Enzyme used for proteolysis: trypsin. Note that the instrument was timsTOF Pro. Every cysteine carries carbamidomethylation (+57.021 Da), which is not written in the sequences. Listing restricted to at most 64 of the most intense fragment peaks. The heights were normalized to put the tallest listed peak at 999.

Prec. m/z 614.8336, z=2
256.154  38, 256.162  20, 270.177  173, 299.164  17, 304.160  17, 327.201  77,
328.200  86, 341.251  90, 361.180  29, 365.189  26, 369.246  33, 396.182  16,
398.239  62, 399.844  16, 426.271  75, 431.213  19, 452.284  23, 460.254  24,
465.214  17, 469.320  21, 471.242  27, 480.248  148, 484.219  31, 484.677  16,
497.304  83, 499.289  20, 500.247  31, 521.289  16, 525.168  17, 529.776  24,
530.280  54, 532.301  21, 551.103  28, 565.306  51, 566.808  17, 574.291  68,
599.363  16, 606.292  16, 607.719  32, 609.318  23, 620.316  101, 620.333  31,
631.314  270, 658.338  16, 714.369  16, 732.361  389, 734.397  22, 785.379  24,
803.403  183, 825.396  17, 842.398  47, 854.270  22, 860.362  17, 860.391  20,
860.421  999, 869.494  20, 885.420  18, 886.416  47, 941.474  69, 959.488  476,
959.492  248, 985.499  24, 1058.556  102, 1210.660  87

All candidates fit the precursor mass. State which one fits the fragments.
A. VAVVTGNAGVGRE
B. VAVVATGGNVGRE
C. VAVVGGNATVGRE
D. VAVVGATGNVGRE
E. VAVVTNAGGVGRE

D, peptide VAVVGATGNVGRE. Matches (b and y ions) = 11 for A, 13 for B, 13 for C, 17 for D and 12 for E.

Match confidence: very high
Peak identities:
y9	860.421
y7	732.361
y6	631.314
y10	959.492
y8	803.403
b3	270.177
y10(2+)	480.248
y11	1058.556
a4	341.251
b6	497.304
AVVG internal	327.201
b5	426.271
y10-H2O	941.474
y5	574.291
y12(2+)	565.306
y9-H2O	842.398
b4	369.246
y3	361.180
y10-H2O(2+)	471.242
y4	460.254
y11(2+)	529.776
y8-H2O	785.379
b12-H2O(2+)	532.301
y2	304.160